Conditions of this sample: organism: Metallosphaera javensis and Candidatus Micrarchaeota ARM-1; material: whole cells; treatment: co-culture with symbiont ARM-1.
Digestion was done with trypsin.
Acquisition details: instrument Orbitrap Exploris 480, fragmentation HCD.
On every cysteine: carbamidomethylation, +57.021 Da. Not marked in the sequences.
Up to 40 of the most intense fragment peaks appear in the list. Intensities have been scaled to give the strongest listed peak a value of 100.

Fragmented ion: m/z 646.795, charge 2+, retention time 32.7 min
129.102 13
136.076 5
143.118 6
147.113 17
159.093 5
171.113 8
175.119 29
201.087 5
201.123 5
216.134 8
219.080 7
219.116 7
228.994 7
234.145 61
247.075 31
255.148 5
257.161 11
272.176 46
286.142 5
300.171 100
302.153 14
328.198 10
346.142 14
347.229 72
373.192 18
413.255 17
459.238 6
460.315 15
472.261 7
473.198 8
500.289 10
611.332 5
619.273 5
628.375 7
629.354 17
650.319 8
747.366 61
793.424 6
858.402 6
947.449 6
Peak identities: 147.113 y1 +K | 650.319 y5 | 747.366 y6 +P | 947.449 y8 +AE | 247.075 b2 +MD | 346.142 b3 +V | 129.102 y1-H2O | 257.161 y2-H2O | 858.402 y7-H2O | 219.080 a2 | 286.142 int DVA | 136.076 imm(Y)
Likeliest peptide: MDVAEPPYDQK
Confidence: almost certain
Elemental formula: C56H85N13O20S; Calculated monoisotopic mass: 1291.5755 Da; Explained intensity: 26%; Measured neutral mass: 1291.575 Da; Order not fixed by the main ion series: M1-D2, A4-E5, P7-Q10